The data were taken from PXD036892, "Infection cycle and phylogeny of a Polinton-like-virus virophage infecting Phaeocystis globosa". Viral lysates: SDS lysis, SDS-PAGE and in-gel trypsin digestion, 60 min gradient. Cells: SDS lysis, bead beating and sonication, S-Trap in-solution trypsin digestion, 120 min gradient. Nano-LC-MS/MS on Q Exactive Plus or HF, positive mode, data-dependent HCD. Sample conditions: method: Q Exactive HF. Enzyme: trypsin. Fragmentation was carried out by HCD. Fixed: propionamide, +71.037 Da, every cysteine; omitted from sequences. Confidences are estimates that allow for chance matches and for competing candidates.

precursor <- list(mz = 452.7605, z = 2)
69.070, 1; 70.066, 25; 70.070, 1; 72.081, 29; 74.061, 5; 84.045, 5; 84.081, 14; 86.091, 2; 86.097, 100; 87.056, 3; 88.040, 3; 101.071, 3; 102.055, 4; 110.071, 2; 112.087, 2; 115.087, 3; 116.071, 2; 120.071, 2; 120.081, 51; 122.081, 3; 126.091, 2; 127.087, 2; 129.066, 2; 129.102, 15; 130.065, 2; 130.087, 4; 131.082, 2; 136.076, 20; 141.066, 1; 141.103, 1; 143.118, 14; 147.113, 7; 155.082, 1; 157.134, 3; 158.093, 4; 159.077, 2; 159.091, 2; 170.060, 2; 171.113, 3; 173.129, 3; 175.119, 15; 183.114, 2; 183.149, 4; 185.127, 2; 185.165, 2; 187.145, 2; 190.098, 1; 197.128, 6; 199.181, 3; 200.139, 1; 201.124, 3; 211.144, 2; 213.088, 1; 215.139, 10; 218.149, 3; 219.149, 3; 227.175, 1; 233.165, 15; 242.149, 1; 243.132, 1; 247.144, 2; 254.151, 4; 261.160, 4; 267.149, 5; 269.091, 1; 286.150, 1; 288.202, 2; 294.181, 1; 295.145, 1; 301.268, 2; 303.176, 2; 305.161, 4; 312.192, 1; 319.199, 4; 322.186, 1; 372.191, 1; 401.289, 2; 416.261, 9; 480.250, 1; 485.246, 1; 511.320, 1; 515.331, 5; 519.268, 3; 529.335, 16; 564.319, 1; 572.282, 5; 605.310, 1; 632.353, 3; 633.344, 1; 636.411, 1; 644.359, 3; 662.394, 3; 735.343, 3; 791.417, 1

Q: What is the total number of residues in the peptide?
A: 8 residues.

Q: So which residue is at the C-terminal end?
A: K (lysine).

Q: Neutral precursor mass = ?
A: Result 903.506 Da; calc: (m/z − 1.00728) × 2.

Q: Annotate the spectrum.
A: {"147.113": "y(1) +K", "218.149": "y(2) +A", "319.199": "y(3) +T", "529.335": "y(5) +PL", "644.359": "y(6) +D", "261.160": "b(2) +LF", "129.102": "y(1)-H2O", "130.087": "y(1)-NH3", "200.139": "y(2)-H2O", "201.124": "y(2)-NH3", "511.320": "y(5)-H2O", "233.165": "a(2)", "183.149": "int(PL-CO)", "187.145": "int(LT-CO)", "197.128": "int(LT-H2O)", "211.144": "int(PL)", "213.088": "int(DP)", "215.139": "int(LT)", "294.181": "int(PLT-H2O)", "312.192": "int(PLT)", "70.066": "immonium P", "74.061": "immonium T", "84.081": "immonium K-NH3", "86.097": "immonium L/I", "88.040": "immonium D", "120.081": "immonium F"}

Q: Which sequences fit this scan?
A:
* LFDPLTAK, high, 98%

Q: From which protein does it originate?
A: Intraflagellar transport protein 80 homolog (PANT1444_LOCUS486, A0A7S0DWP1, Phaeocystis antarctica), residues 439 to 446.

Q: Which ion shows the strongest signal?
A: The m/z 86.097 peak is immonium L/I, meaning the immonium ion of leucine or isoleucine.

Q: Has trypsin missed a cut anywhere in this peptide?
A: Zero.